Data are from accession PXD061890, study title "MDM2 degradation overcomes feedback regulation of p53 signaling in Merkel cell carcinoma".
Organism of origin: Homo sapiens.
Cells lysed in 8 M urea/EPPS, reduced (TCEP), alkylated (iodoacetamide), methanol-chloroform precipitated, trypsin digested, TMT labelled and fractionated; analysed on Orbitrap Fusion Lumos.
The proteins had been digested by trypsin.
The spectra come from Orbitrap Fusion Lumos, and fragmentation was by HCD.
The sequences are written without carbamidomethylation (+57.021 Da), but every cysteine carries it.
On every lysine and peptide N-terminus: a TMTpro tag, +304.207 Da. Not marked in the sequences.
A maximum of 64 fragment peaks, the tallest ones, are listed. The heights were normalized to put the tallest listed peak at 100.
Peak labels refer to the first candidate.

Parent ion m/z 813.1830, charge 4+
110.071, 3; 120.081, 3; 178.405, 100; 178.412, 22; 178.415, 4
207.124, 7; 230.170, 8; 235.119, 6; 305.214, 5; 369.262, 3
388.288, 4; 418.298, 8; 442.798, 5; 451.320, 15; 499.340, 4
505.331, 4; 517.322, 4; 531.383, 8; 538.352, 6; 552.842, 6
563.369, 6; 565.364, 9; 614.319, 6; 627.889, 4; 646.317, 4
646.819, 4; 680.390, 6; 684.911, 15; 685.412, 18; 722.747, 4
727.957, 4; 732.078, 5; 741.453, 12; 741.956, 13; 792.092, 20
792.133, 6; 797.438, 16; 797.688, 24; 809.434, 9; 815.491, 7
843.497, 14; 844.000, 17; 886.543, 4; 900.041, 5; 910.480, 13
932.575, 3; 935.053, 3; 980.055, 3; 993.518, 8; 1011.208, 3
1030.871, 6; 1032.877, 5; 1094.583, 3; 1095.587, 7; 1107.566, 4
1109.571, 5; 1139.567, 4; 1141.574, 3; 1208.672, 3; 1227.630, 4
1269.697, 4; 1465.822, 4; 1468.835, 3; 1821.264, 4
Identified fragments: b6^2 13C at 685.412, b9^2 13C at 844.000, b6^2 at 684.911, y1 at 451.320, b9^2 at 843.497, b7^2 13C at 741.956, y5 at 910.480, b7^2 at 741.453, y4 at 809.434, y2 at 565.364, y6-CH4SO at 993.518, b4^2 at 563.369, y3 at 680.390, y8-CH4SO^2 at 614.319, b10^2 at 900.041, cleaved tag at 305.214, b2^2 at 442.798, y8^2 13C at 646.819, b3^2 at 499.340, b5^2 at 627.889, y8^2 at 646.317, y8-CH4SO at 1227.630, imm(F) at 120.081, imm(H) at 110.071, b11^2 at 980.055, b1^2 at 369.262
Top candidate: KFIQENIFGICPHM[Oxidation]TEDNK
Estimated confidence: 0.99
Formula: C126[13C]21H232N30[15N]6O41S2
Calculated mass: 3248.7144 Da
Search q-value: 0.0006
Protein: Protein disulfide-isomerase A3 (PDIA3, P30101)
Protein's organism: Homo sapiens
Neutral mass: 3248.703 Da